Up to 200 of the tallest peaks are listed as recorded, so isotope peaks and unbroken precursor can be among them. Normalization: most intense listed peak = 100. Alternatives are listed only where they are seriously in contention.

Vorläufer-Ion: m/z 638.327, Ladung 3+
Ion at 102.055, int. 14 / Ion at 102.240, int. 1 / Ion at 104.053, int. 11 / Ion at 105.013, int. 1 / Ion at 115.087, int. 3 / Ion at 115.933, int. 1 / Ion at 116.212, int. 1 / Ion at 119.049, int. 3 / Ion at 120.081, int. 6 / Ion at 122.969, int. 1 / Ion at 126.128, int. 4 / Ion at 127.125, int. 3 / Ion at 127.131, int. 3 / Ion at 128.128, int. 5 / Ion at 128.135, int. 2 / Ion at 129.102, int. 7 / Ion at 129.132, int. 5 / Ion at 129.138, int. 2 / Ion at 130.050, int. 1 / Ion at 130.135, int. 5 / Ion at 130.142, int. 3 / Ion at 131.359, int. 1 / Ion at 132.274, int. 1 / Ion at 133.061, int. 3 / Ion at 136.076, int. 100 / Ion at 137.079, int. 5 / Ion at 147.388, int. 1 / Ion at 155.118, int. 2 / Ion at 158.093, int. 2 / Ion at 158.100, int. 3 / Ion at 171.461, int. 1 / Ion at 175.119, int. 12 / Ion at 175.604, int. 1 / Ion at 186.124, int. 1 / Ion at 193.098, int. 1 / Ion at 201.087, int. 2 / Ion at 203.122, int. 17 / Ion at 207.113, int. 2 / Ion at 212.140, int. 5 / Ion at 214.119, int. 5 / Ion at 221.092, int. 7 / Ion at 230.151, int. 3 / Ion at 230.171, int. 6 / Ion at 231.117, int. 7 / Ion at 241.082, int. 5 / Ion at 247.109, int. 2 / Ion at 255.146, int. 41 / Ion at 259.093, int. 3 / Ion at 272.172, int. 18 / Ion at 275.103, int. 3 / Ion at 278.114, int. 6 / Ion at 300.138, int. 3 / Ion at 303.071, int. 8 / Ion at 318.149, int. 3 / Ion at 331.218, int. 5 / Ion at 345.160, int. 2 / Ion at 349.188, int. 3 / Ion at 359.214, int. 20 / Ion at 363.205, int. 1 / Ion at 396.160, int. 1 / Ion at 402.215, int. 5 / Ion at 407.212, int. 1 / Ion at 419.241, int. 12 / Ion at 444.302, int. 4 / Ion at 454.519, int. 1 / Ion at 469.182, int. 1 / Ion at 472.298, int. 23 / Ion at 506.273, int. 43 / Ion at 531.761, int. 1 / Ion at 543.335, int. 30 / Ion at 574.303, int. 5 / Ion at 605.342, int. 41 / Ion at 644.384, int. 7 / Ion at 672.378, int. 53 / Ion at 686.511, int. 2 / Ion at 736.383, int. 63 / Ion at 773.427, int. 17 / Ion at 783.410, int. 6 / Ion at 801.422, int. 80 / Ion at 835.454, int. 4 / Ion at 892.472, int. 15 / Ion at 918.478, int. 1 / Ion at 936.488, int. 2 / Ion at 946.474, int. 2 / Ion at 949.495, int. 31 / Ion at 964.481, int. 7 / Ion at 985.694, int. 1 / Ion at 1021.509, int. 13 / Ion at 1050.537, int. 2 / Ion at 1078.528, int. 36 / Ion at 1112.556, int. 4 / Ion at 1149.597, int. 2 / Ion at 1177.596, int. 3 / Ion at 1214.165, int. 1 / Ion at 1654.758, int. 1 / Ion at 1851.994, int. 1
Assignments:
- 175.119: y(1)
- 272.172: y(2)
- 419.241: y(3)
- 506.273: y(4)
- 605.342: y(5)
- 736.383: y(6)
- 835.454: y(7)
- 892.472: y(8)
- 949.495: y(9)
- 1112.556: y(10)
- 359.214: b(1)
- 472.298: b(2)
- 543.335: b(3)
- 672.378: b(4)
- 801.422: b(5)
- 964.481: b(6)
- 1021.509: b(7)
- 1078.528: b(8)
- 1177.596: b(9)
- 158.093: y(1)-NH3
- 255.146: y(2)-NH3
- 402.215: y(3)-NH3
- 783.410: b(5)-H2O
- 946.474: b(6)-H2O
- 331.218: a(1)
- 444.302: a(2)
- 644.384: a(4)
- 773.427: a(5)
- 936.488: a(6)
- 1050.537: a(8)
- 1149.597: a(9)
- 193.098: int(YG-CO)
- 201.087: int(AE)
- 203.122: int(VM-CO)
- 214.119: int(GGV)
- 221.092: int(YG)
- 231.117: int(VM)
- 241.082: int(EE-H2O)
- 259.093: int(EE)
- 278.114: int(YGG)
- 300.138: int(MVS-H2O)
- 318.149: int(MVS)
- 345.160: int(GGVM)
- 102.055: imm. E
- 104.053: imm. M
- 120.081: imm. F
- 136.076: imm. Y
- 230.171: intact tag
- 126.128: tag reporter
- 127.125: tag reporter
- 127.131: tag reporter
- 128.128: tag reporter
- 128.135: tag reporter
- 129.132: tag reporter
- 129.138: tag reporter
- 130.135: tag reporter
- 130.142: tag reporter
- 137.079: imm. Y iso1
Candidates, best first:
1) [+229.1629]-EIAEEYGGVMVSFPR [very strong]
Modified residues: a TMT 6/10/11-plex tag on the N-terminus
Elemental formula: C83[13C]4H134N19[15N]O26S
Calculated mass: 1911.9603 Da
Matched intensity: 91%
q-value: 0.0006
Species: Homo sapiens
Observed mass: 1911.959 Da
Residues whose order the peaks leave open: none

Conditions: Derived from Homo sapiens. Recorded for this sample: strain: iPSC line with NKX2-1 GFP and SFTPC tdTomato reporters; material: iPSC-derived alveolar epithelial type 2 cells; genotype: doxycycline-inducible KRAS G12D in AAVS1; extract: whole proteome; tmt mix: doxycycline vs vehicle. Cleaved with trypsin. Instrument | Q Exactive HF-X. Processing: isotope clusters collapsed and converted to charge 1; other peaks left as measured.